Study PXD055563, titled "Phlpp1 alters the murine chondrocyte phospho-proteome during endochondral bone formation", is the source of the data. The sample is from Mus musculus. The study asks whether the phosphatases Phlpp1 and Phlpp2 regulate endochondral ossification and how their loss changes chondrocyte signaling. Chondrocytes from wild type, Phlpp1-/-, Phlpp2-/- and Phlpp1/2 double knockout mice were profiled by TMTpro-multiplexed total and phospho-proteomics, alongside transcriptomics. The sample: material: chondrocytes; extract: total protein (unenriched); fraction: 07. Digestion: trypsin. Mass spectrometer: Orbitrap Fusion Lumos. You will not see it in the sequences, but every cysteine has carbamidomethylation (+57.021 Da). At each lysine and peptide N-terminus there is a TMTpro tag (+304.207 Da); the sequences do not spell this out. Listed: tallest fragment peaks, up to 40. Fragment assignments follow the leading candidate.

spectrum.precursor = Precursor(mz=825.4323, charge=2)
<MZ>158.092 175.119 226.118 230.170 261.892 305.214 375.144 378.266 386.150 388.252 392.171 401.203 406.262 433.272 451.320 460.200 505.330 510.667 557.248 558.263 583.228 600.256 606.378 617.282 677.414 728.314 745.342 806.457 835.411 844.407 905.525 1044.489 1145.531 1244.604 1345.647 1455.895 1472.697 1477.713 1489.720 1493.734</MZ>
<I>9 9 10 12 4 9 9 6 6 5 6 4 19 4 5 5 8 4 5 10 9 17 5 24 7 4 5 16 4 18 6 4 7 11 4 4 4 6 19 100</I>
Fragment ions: 175.119 = y1; 392.171 = y3; 617.282 = y5; 745.342 = y6; 844.407 = y7; 1044.489 = y9; 1145.531 = y10; 1244.604 = y11; 406.262 = b1; 505.330 = b2; 606.378 = b3; 677.414 = b4; 806.457 = b5; 905.525 = b6; 158.092 = y1-NH3; 375.144 = y3-NH3; 600.256 = y5-NH3; 728.314 = y6-NH3; 378.266 = a1; 226.118 = internal QP; 386.150 = internal PQC; 401.203 = internal VTAE; 305.214 = whole tag
Candidate peptides:
1. TVTAEVQPQCGR, firm
Calculated mass: 1648.8527 Da
Mass error: -1.6 ppm
Explained intensity: 51%
Cleavages seen: 9 of 11
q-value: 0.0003
Species: Mus musculus
Precursor neutral mass: 1648.850 Da
Residues the ladder does not order: P8-Q9, C10-G11